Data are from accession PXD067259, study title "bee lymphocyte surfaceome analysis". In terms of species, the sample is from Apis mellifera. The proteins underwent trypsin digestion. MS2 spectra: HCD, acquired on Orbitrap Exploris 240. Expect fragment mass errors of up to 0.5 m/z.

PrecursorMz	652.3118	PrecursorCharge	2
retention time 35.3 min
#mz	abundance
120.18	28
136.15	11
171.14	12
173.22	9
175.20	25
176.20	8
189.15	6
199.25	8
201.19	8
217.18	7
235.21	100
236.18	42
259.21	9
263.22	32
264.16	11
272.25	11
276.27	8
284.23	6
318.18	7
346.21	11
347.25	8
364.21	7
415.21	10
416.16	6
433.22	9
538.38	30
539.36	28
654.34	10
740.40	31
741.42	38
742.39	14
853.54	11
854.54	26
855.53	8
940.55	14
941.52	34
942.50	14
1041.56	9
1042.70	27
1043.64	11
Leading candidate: DFTSLSDYVTR, probability 99%
Mods: none; Calculated mass: 1302.6092 Da; Share of listed intensity explained: 49%; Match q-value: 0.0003; Observed mass: 1302.609 Da
Marked peaks:
| m/z | ion |
|---|---|
| 175.20 | y1+ |
| 276.27 | y2+ |
| 538.38 | y4+ |
| 740.40 | y6+ |
| 853.54 | y7+ |
| 940.55 | y8+ |
| 1041.56 | y9+ |
| 263.22 | b2+ |
| 364.21 | b3+ |
| 259.21 | y2-NH3+ |
| 318.18 | y5-H2O++ |
| 346.21 | b3-H2O+ |
| 433.22 | b4-H2O+ |
| 235.21 | a2+ |
| 120.18 | Imm-F |
| 136.15 | Imm-Y |